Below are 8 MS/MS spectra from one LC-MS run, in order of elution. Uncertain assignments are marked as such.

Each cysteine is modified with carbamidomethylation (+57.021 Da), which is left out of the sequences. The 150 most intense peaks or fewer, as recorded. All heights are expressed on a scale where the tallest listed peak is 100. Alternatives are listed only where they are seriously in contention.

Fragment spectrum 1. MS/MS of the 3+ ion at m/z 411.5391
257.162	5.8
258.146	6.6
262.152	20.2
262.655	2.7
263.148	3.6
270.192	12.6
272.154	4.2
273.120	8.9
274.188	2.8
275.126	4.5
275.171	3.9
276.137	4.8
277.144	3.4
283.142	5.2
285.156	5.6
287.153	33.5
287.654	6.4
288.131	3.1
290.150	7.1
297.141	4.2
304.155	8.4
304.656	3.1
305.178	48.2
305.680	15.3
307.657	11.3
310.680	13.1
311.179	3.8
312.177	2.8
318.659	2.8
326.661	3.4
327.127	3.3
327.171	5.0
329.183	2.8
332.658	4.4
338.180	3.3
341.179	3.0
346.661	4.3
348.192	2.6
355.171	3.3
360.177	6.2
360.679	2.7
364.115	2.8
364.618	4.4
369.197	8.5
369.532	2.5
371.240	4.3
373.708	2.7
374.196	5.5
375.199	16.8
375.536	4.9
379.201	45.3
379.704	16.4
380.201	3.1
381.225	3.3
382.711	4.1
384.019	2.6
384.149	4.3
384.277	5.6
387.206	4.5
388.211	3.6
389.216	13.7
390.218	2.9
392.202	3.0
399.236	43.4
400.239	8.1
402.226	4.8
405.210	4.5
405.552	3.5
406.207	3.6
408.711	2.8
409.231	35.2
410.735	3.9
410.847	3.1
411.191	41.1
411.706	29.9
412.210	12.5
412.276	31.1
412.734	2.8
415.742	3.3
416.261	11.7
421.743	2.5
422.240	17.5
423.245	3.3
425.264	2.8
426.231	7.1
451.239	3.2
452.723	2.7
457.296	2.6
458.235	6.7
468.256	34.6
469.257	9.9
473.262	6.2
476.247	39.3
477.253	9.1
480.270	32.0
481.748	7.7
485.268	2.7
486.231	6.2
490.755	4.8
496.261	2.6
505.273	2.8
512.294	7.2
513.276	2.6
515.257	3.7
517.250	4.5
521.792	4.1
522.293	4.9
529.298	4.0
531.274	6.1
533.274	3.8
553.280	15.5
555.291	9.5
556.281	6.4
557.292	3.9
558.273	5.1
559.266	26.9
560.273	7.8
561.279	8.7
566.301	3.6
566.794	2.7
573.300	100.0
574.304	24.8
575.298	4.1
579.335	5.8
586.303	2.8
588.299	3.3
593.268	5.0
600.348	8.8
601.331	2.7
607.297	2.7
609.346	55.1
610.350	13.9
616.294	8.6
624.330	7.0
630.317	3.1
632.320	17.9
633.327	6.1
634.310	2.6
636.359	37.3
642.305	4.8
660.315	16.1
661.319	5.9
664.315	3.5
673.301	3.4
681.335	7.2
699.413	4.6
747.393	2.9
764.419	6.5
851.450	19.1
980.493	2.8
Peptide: RLECTPSVDR (99%)
Calculated mass: 1231.5979 Da | Bonds covered: 7 of 9
Ion assignments: 290.150 -> y2 +DR, 389.216 -> y3 +V, 476.247 -> y4 +S, 573.300 -> y5 +P, 287.153 -> y5²⁺, 270.192 -> b2 +RL, 399.236 -> b3 +E, 559.266 -> b4 +C, 660.315 -> b5 +T, 273.120 -> y2-NH3, 458.235 -> y4-H2O, 555.291 -> y5-H2O, 381.225 -> b3-H2O, 642.305 -> b5-H2O, 371.240 -> a3, 531.274 -> a4, 632.320 -> a5, 287.654 -> y5²⁺ isotope, 390.218 -> y3 isotope, 400.239 -> b3 isotope, 477.253 -> y4 isotope, 560.273 -> b4 isotope, 574.304 -> y5 isotope, 633.327 -> a5 isotope, 661.319 -> b5 isotope

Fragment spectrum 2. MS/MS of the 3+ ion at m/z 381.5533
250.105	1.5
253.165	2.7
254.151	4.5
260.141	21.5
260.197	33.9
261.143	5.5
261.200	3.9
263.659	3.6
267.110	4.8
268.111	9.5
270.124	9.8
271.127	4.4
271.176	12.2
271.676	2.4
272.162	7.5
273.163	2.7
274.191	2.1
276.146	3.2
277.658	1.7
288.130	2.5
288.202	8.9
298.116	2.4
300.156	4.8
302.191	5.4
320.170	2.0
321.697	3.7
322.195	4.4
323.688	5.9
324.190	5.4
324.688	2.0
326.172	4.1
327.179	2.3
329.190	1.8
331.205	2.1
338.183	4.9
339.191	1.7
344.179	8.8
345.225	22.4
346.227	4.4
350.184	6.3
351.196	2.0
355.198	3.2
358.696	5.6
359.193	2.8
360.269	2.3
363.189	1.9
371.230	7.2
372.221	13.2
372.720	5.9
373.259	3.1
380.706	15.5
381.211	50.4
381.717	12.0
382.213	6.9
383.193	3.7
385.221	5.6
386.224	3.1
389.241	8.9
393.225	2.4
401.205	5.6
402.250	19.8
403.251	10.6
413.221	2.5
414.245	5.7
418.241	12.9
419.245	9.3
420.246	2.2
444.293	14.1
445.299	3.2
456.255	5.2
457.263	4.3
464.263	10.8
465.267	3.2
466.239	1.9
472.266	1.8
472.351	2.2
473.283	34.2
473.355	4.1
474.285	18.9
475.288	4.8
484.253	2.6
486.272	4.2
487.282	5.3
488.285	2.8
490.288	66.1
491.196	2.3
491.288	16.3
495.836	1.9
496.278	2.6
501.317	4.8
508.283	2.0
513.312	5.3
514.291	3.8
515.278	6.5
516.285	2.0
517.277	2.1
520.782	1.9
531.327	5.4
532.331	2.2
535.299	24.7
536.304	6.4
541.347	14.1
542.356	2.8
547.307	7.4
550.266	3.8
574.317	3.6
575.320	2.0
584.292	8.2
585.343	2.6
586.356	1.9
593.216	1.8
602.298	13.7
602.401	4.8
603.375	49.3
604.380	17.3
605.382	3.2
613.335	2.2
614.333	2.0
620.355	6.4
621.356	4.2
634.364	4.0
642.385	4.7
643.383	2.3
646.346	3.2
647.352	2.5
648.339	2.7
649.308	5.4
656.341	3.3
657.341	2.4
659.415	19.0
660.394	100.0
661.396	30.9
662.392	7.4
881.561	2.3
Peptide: LRGGMSPVIGR (90%)
Calculated mass: 1141.6390 Da | Bonds covered: 5 of 10
Ion assignments: 345.225 -> y3 +IGR, 444.293 -> y4 +V, 541.347 -> y5 +P, 271.176 -> y5²⁺, 515.278 -> b5, 602.298 -> b6 +S, 350.184 -> b7²⁺ +P, 456.255 -> b9²⁺ +VI, 253.165 -> b2-NH3, 584.292 -> b6-H2O, 487.282 -> a5, 574.317 -> a6, 271.676 -> y5²⁺ isotope, 346.227 -> y3 isotope, 445.299 -> y4 isotope, 488.285 -> a5 isotope, 516.285 -> b5 isotope, 542.356 -> y5 isotope, 575.320 -> a6 isotope

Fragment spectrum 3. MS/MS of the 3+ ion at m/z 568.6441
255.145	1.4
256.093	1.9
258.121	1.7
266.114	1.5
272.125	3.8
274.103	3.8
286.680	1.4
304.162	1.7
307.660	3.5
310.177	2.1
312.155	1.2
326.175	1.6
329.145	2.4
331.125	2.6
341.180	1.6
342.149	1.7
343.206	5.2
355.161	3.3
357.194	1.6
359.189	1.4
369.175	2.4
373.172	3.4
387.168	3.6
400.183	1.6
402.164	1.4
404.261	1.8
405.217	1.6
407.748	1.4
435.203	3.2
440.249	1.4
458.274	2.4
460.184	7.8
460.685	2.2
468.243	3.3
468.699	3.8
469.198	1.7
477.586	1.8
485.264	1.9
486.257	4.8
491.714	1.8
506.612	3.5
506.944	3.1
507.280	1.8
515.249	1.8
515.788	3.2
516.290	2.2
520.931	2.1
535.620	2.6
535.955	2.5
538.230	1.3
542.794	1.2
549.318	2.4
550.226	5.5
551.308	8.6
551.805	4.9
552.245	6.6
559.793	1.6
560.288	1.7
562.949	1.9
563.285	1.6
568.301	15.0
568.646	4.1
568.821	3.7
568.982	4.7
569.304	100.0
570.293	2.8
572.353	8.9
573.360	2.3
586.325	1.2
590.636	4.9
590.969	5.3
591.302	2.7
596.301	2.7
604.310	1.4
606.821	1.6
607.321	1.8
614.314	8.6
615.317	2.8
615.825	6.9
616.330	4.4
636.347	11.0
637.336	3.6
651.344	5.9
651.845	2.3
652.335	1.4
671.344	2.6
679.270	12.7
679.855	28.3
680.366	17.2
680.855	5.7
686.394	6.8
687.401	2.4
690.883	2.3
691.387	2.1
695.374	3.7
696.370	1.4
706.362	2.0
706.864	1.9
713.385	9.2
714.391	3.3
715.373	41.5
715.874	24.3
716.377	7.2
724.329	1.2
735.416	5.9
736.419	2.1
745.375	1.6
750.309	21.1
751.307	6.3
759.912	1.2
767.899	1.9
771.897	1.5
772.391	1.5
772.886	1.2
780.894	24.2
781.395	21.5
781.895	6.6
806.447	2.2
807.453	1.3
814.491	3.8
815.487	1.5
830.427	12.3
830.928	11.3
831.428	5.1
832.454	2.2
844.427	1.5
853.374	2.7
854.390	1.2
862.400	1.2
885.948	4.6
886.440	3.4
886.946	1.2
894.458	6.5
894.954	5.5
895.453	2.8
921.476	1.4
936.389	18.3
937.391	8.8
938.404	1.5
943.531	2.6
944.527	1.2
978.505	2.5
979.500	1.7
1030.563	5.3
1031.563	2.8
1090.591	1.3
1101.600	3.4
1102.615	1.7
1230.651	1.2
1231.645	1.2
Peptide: VSHANILHNESLITR (60%)
Ion assignments: 832.454 -> y7, 485.264 -> y8²⁺ +H, 690.883 -> y12²⁺, 506.612 -> y13³⁺ +H, 535.620 -> y14³⁺ +S, 735.416 -> b7, 604.310 -> b6-H2O, 706.362 -> b13-NH3²⁺, 568.646 -> prec³⁺, 506.944 -> y13³⁺ isotope, 507.280 -> y13³⁺ 2nd isotope, 535.955 -> y14³⁺ isotope, 568.982 -> prec³⁺ isotope, 691.387 -> y12²⁺ isotope, 706.864 -> b13-NH3²⁺ isotope, 736.419 -> b7 isotope
Probable second peptide in the scan: VGDTIQVMAGAEASEKNPATKR/4 at m/z 569.04, with 272.125 -> b3, 373.172 -> b4, 404.261 -> y3, 486.257 -> b5, 572.353 -> y5, 614.314 -> b6, 686.394 -> y6, 713.385 -> b7, 814.491 -> y7, 844.427 -> b8, 943.531 -> y8, 1030.563 -> y9, 1101.600 -> y10, 1230.651 -> y11

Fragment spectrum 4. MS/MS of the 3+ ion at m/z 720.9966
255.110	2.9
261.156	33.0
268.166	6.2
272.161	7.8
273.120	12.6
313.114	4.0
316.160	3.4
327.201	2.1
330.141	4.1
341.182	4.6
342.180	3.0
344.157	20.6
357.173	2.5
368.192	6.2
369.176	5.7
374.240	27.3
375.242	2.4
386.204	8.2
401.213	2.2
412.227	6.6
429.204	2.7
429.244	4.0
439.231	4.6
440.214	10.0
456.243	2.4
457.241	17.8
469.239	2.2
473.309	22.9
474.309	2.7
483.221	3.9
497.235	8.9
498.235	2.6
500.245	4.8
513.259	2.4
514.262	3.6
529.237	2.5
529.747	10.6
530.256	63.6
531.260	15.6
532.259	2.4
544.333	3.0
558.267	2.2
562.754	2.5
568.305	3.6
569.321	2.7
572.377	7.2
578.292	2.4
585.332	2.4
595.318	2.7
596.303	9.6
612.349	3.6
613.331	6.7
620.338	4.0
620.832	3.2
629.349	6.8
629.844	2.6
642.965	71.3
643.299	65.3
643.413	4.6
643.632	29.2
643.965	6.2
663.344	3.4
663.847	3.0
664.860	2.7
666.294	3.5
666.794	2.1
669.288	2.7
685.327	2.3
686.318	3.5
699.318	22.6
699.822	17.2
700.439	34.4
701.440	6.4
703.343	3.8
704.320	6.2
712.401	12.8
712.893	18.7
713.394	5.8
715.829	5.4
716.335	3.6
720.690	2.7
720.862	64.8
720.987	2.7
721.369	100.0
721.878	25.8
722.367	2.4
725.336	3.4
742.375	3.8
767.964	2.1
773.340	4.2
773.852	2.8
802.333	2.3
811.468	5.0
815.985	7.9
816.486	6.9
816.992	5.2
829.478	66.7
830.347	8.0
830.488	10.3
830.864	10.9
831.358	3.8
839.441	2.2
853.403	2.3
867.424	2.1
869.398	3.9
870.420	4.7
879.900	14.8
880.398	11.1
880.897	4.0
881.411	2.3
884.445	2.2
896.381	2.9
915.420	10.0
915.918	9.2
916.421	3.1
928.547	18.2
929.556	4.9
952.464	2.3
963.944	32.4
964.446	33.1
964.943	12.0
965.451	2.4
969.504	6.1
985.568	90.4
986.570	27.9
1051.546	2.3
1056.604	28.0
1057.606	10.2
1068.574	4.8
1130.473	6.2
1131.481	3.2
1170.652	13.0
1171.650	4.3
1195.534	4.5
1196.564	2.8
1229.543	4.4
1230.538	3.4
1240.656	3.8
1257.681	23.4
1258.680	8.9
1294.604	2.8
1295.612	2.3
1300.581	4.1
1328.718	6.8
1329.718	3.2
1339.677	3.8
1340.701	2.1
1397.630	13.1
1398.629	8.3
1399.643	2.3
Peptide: SFPAVNDVTGDERQDPREE (90%)
Calculated mass: 2159.9720 Da | Bonds covered: 8 of 18
Ion assignments: 530.256 -> y4, 773.340 -> y6 +QD, 529.747 -> y8²⁺ +ER, 666.294 -> y11²⁺ +TGD, 715.829 -> y12²⁺ +V, 879.900 -> y15²⁺ +VND, 915.420 -> y16²⁺ +A, 963.944 -> y17²⁺ +P, 642.965 -> y17³⁺, 686.318 -> b13-NH3²⁺, 531.260 -> y4 isotope, 532.259 -> y4 2nd isotope, 643.299 -> y17³⁺ isotope, 643.632 -> y17³⁺ 2nd isotope, 643.965 -> y17³⁺ 3rd isotope, 666.794 -> y11²⁺ isotope, 716.335 -> y12²⁺ isotope, 880.398 -> y15²⁺ isotope, 880.897 -> y15²⁺ 2nd isotope, 915.918 -> y16²⁺ isotope, 916.421 -> y16²⁺ 2nd isotope, 964.446 -> y17²⁺ isotope, 964.943 -> y17²⁺ 2nd isotope, 965.451 -> y17²⁺ 3rd isotope
Probable second peptide in the scan: IASNAGVEGAVVINK/2 at m/z 721.40, with 261.156 -> y2, 272.161 -> b3, 374.240 -> y3, 386.204 -> b4, 457.241 -> b5, 473.309 -> y4, 514.262 -> b6, 572.377 -> y5, 613.331 -> b7, 643.413 -> y6, 700.439 -> y7, 742.375 -> b8, 829.478 -> y8, 928.547 -> y9, 969.504 -> b11, 985.568 -> y10, 1056.604 -> y11, 1068.574 -> b12, 1170.652 -> y12, 1257.681 -> y13, 1328.718 -> y14

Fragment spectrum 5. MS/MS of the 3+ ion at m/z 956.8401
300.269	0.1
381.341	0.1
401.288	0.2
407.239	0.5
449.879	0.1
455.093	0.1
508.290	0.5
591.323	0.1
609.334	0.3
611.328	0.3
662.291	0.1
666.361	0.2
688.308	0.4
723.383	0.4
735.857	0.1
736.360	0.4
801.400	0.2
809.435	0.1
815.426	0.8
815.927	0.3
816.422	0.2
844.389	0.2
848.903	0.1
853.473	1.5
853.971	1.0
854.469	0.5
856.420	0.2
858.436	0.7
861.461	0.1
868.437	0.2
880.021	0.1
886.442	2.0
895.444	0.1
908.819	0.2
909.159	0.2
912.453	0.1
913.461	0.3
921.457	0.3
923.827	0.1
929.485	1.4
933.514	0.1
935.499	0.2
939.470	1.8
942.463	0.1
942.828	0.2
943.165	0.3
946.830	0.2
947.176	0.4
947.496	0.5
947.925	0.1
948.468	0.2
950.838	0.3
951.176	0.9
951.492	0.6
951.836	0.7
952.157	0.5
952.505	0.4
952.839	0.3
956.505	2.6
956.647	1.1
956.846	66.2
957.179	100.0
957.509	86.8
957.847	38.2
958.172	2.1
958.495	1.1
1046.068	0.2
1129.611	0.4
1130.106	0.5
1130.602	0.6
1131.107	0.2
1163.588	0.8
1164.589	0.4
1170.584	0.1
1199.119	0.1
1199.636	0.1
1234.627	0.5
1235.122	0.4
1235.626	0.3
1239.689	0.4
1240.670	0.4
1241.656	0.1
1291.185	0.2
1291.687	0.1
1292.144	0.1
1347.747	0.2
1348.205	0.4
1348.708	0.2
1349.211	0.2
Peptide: GAPASARPAPASEAPAARPAAASGSPAELLR (60%)
Ion assignments: 401.288 -> y3 +LLR, 1239.689 -> y13, 853.473 -> y18²⁺, 1129.611 -> y24²⁺, 611.328 -> b7, 947.496 -> b11, 1163.588 -> b13 +SE, 1234.627 -> b14 +A, 815.426 -> b18²⁺, 1291.185 -> b29²⁺, 809.435 -> y17-NH3²⁺, 1199.119 -> y25-NH3²⁺, 929.485 -> b11-H2O, 950.838 -> prec-H2O³⁺, 951.176 -> prec-NH3³⁺, 956.846 -> prec³⁺, 815.927 -> b18²⁺ isotope, 816.422 -> b18²⁺ 2nd isotope, 853.971 -> y18²⁺ isotope, 854.469 -> y18²⁺ 2nd isotope, 957.179 -> prec³⁺ isotope, 957.509 -> prec³⁺ 2nd isotope, 957.847 -> prec³⁺ 3rd isotope, 1130.106 -> y24²⁺ isotope, 1130.602 -> y24²⁺ 2nd isotope, 1131.107 -> y24²⁺ 3rd isotope, 1164.589 -> b13 isotope, 1235.626 -> b14 isotope, 1291.687 -> b29²⁺ isotope

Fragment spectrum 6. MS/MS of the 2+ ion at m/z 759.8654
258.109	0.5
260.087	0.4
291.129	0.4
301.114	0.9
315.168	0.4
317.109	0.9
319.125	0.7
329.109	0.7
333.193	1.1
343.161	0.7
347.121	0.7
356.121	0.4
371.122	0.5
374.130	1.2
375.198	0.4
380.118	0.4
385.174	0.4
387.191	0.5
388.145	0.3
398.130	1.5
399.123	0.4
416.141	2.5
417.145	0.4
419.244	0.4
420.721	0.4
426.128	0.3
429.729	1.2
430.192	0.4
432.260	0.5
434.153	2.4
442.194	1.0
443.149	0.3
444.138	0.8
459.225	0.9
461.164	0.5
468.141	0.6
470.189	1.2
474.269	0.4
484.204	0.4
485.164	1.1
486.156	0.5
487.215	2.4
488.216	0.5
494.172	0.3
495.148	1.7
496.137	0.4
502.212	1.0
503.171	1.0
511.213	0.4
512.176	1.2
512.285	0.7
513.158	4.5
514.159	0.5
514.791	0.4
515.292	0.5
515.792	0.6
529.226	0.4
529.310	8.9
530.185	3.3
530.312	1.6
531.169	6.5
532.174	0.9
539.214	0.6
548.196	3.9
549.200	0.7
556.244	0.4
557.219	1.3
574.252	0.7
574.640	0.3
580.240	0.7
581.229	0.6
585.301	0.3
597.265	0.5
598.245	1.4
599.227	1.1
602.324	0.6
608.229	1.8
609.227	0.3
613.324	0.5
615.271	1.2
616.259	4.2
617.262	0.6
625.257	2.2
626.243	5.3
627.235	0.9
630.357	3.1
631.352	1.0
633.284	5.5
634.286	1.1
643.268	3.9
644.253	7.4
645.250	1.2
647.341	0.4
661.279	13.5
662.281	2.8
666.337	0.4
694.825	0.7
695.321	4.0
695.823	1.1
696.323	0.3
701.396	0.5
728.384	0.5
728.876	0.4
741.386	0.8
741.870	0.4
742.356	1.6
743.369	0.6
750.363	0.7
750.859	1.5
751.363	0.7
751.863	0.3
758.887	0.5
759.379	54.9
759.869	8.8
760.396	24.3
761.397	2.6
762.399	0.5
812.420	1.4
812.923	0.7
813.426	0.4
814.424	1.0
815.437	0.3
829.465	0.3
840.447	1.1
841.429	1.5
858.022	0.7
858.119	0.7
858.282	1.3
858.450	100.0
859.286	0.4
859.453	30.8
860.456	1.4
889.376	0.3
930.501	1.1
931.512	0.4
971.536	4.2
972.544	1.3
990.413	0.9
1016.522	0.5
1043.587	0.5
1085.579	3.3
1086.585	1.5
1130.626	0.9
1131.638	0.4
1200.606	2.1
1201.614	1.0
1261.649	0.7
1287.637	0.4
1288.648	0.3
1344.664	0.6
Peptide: SSGSDNIPMTPSGLR (90%)
Calculated mass: 1517.7144 Da | Bonds covered: 9 of 14
Ion assignments: 432.260 -> y4, 529.310 -> y5 +P, 630.357 -> y6 +T, 858.450 -> y8 +PM, 429.729 -> y8²⁺, 971.536 -> y9 +I, 1085.579 -> y10 +N, 1200.606 -> y11 +D, 1287.637 -> y12 +S, 1344.664 -> y13 +G, 319.125 -> b4, 434.153 -> b5 +D, 548.196 -> b6 +N, 661.279 -> b7 +I, 889.376 -> b9 +PM, 990.413 -> b10 +T, 512.285 -> y5-NH3, 840.447 -> y8-H2O, 841.429 -> y8-NH3, 420.721 -> y8-H2O²⁺, 301.114 -> b4-H2O, 416.141 -> b5-H2O, 530.185 -> b6-H2O, 531.169 -> b6-NH3, 643.268 -> b7-H2O, 644.253 -> b7-NH3, 291.129 -> a4, 633.284 -> a7, 750.859 -> prec-H2O²⁺, 759.869 -> prec²⁺, 260.087 -> internal GSD, 317.109 -> internal SDN, 343.161 -> internal DNI, 347.121 -> internal SGSD, 374.130 -> internal GSDN, 430.192 -> internal SDNI, 417.145 -> b5-H2O isotope, 530.312 -> y5 isotope, 532.174 -> b6-NH3 isotope, 549.200 -> b6 isotope, 634.286 -> a7 isotope, 645.250 -> b7-NH3 isotope, 662.281 -> b7 isotope, 751.363 -> prec-H2O²⁺ isotope, 751.863 -> prec-H2O²⁺ 2nd isotope, 859.453 -> y8 isotope, 860.456 -> y8 2nd isotope, 972.544 -> y9 isotope, 1086.585 -> y10 isotope, 1201.614 -> y11 isotope, 1288.648 -> y12 isotope

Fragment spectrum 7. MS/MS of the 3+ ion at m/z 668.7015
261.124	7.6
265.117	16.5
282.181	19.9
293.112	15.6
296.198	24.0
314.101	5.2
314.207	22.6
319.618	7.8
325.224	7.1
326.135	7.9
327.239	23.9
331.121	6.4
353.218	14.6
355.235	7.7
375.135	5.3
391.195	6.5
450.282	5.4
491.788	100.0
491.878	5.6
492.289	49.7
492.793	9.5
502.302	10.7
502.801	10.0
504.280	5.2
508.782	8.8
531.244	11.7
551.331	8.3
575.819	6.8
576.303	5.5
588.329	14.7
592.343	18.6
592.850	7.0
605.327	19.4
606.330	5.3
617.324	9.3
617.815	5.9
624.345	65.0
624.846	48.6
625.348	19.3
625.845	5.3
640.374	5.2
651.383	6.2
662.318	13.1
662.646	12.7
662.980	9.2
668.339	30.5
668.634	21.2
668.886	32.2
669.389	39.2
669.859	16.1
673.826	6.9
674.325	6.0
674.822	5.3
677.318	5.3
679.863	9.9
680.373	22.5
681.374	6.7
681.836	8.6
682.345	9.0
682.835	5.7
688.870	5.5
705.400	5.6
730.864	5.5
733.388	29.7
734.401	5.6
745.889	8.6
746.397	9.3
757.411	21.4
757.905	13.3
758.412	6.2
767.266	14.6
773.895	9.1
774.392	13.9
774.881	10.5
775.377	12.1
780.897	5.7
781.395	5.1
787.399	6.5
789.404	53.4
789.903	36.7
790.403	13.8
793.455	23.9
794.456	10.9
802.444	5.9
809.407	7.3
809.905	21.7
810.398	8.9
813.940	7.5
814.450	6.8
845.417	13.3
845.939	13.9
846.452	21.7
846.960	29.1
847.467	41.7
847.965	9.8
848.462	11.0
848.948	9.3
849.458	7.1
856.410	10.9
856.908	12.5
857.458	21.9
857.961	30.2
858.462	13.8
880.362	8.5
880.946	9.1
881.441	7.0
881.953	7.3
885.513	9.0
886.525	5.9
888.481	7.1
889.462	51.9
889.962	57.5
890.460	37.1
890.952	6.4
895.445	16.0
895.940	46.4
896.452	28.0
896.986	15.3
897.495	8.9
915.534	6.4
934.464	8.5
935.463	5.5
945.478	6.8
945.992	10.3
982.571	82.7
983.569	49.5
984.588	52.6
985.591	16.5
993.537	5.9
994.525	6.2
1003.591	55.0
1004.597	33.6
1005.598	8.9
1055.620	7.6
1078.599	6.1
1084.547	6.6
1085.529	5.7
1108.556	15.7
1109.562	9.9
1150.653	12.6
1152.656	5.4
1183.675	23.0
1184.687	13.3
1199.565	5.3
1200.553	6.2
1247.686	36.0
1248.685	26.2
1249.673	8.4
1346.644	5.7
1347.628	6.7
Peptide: LLSLSNEPM(+15.99)PLLETFKR (99%)
Calculated mass: 2003.0761 Da | Bonds covered: 12 of 16
Ion assignments: 450.282 -> y3 +FKR, 551.331 -> y4 +T, 680.373 -> y5 +E, 793.455 -> y6 +L, 1003.591 -> y8 +PL, 502.302 -> y8²⁺, 575.819 -> y9²⁺ +M(+15.99), 1247.686 -> y10 +P, 624.345 -> y10²⁺, 688.870 -> y11²⁺ +E, 745.889 -> y12²⁺ +N, 789.404 -> y13²⁺ +S, 845.939 -> y14²⁺ +L, 889.462 -> y15²⁺ +S, 314.207 -> b3 +LLS, 757.411 -> b7, 592.343 -> y10-CH4SO²⁺, 679.863 -> y11-H2O²⁺, 780.897 -> y13-NH3²⁺, 857.458 -> y15-CH4SO²⁺, 880.946 -> y15-NH3²⁺, 296.198 -> b3-H2O, 502.801 -> y8²⁺ isotope, 624.846 -> y10²⁺ isotope, 625.348 -> y10²⁺ 2nd isotope, 625.845 -> y10²⁺ 3rd isotope, 681.374 -> y5 isotope, 746.397 -> y12²⁺ isotope, 758.412 -> b7 isotope, 781.395 -> y13-NH3²⁺ isotope, 789.903 -> y13²⁺ isotope, 790.403 -> y13²⁺ 2nd isotope, 794.456 -> y6 isotope, 857.961 -> y15-CH4SO²⁺ isotope, 858.462 -> y15-CH4SO²⁺ 2nd isotope, 881.441 -> y15-NH3²⁺ isotope, 889.962 -> y15²⁺ isotope, 890.460 -> y15²⁺ 2nd isotope, 1004.597 -> y8 isotope, 1005.598 -> y8 2nd isotope, 1248.685 -> y10 isotope

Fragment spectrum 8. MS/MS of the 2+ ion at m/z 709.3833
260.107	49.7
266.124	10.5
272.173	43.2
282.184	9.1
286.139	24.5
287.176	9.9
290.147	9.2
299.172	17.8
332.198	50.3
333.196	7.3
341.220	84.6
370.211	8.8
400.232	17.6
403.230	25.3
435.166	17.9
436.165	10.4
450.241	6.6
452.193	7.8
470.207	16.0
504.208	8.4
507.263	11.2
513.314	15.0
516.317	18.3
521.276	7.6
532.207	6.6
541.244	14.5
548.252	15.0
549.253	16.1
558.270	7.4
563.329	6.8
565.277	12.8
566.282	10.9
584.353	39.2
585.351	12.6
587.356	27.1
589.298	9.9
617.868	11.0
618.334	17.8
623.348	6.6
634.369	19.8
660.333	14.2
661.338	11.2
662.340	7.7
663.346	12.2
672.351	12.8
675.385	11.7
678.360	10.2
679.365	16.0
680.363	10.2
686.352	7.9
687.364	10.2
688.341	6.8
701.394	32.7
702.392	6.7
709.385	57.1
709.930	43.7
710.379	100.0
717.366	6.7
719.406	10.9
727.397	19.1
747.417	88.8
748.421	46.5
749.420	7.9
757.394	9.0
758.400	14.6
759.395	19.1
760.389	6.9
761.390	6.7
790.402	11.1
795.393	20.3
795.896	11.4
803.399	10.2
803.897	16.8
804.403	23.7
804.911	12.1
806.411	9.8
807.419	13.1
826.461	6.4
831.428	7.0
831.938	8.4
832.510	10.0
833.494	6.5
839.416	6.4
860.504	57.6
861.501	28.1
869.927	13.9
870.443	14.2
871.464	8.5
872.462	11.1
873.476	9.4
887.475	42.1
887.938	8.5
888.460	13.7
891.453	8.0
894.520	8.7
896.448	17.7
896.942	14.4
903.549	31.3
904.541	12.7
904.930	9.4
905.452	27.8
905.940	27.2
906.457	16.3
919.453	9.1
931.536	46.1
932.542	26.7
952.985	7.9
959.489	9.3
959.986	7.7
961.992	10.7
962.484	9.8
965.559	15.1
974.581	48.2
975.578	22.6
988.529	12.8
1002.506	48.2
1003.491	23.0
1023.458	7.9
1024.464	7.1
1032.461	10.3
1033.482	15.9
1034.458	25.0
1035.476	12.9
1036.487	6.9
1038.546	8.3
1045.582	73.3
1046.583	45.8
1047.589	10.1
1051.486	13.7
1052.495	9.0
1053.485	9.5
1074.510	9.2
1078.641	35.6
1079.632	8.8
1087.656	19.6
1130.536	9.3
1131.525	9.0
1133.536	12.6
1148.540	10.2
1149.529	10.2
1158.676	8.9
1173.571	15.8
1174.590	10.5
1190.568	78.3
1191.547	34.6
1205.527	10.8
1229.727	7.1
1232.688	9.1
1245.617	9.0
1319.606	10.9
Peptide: GMALNALYALQPR (99%)
Calculated mass: 1416.7548 Da | Bonds covered: 9 of 12
Ion assignments: 272.173 -> y2 +PR, 400.232 -> y3 +Q, 513.314 -> y4 +L, 584.353 -> y5 +A, 747.417 -> y6 +Y, 860.504 -> y7 +L, 931.536 -> y8 +A, 1045.582 -> y9 +N, 1158.676 -> y10 +L, 260.107 -> b3 +GMA, 558.270 -> b6 +LNA, 905.452 -> b9 +LYA, 470.207 -> b5-NH3, 541.244 -> b6-NH3, 709.385 -> prec²⁺, 299.172 -> internal ALN, 370.211 -> internal ALNA, 585.351 -> y5 isotope, 748.421 -> y6 isotope, 749.420 -> y6 2nd isotope, 861.501 -> y7 isotope, 906.457 -> b9 isotope, 932.542 -> y8 isotope, 1046.583 -> y9 isotope, 1047.589 -> y9 2nd isotope

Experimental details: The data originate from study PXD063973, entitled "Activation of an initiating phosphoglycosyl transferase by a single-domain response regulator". Organism of origin: Myxococcus xanthus DK 1622. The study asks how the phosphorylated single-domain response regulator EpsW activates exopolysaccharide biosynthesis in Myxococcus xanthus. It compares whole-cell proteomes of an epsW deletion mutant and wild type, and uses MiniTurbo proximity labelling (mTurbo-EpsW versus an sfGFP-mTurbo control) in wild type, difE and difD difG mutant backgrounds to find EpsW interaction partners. Conditions of this sample: strain: DK1622 background; material: cells. Protease used: trypsin. Run on Orbitrap Exploris 480, fragmented with HCD.